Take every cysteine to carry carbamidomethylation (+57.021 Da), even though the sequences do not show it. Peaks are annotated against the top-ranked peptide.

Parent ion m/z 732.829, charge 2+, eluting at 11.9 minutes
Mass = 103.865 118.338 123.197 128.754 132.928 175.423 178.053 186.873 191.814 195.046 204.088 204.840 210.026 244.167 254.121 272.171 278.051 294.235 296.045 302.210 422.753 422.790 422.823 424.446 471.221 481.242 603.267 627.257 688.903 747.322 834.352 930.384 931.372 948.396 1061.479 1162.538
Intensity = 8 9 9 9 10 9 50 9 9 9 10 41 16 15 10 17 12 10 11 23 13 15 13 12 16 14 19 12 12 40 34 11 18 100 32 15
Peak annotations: 272.171 -> y2; 603.267 -> y5; 747.322 -> y7; 834.352 -> y8; 948.396 -> y9; 1061.479 -> y10; 1162.538 -> y11; 930.384 -> y9-H2O; 931.372 -> y9-NH3
Shortlist:
1. ASGSTLNSGSGNCPR - confident
Chemical formula: C55H93N21O24S; Observed mass: 1463.643 Da; Residues whose order the peaks leave open: A1-S4, G9-S10, G11-C13, P14-R15

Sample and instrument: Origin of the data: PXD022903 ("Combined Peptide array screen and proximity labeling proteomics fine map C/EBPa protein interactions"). Organism: Homo sapiens. The study maps protein interactions of the transcription factor C/EBPα in myeloid cells, combining peptide array pulldowns (PRISMA) with BioID proximity labeling. In BioID, NB4 cells expressing doxycycline-inducible C/EBPα fused to the BirA* biotin ligase (isoforms p42, p30, and an arginine-to-leucine mutant of p30) are compared with cells expressing the ligase only or with non-induced cells. Recorded for this sample: strain: NB4; material: cells; extract: neutravidin pulldown of biotinylated proteins; method: BioID, label-free DDA, Q Exactive HF-X. Peptides were generated by digestion with trypsin. MS2 fragmentation method: HCD.